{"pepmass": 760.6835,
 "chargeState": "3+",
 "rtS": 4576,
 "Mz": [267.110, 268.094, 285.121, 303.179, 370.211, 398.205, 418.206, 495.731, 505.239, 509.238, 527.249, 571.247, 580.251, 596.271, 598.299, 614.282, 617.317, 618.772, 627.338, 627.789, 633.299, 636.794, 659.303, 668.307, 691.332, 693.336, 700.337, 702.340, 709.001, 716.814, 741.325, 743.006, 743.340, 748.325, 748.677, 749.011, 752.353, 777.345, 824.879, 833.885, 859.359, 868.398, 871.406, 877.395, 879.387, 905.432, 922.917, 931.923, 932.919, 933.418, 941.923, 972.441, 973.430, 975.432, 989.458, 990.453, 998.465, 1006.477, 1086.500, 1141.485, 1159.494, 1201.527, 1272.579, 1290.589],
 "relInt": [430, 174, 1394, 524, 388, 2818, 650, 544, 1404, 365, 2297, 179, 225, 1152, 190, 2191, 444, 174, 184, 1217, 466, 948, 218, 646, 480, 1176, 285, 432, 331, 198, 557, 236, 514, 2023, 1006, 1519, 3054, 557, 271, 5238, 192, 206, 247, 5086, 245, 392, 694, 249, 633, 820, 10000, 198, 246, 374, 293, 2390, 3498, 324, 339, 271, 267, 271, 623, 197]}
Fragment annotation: b2-H2O at 267.110 | b2-NH3 at 268.094 | b2 at 285.121 | y2 at 303.179 | a3 at 370.211 | b3 at 398.205 | y3 at 418.206 | y8²⁺ at 495.731 | y4 at 505.239 | b4-H2O at 509.238 | b4 at 527.249 | b5-H2O at 596.271 | b5 at 614.282 | int PTDSIL at 627.338 | y5 at 633.299 | y6 at 748.325 | y13²⁺ at 752.353 | b6 at 777.345 | y14-H2O²⁺ at 824.879 | y14²⁺ at 833.885 | y7-H2O at 859.359 | y15-H2O²⁺ at 868.398 | y15²⁺ at 877.395 | y16-H2O²⁺ at 932.919 | y16-NH3²⁺ at 933.418 | y16²⁺ at 941.923 | y8-H2O at 972.441 | y8-NH3 at 973.430 | y17-H2O²⁺ at 989.458 | y8 at 990.453 | y17²⁺ at 998.465 | b10-H2O at 1159.494 | b11-H2O at 1272.579 | b11 at 1290.589
Proposed peptide: (fo)-QQIESYPTDSILEDQSDQR (90%)
Modified residues: formylation on the N-terminus
Molecular formula: C94H146N26O40
Matched intensity: 78%
Bond coverage: 11 of 18
Source protein: SWI/SNF-related matrix-associated actin-dependent regulator of chromatin subfamily B member 1 (Smarcb1, Q9Z0H3)
Protein's organism: Mus musculus
Observed mass: 2279.029 Da

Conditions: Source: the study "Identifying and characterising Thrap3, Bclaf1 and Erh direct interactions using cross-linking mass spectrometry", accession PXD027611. The biological source of the sample is Mus musculus. Conditions of this sample: strain: mouse embryonic stem cells; material: nuclear extract; treatment: DSSO cross-linking; extract: anti-ARID1A immunoprecipitation, high-pH reversed-phase fractionated. Digested with trypsin. The fragmentation method was CID, and the measurements were made on Orbitrap Fusion Lumos.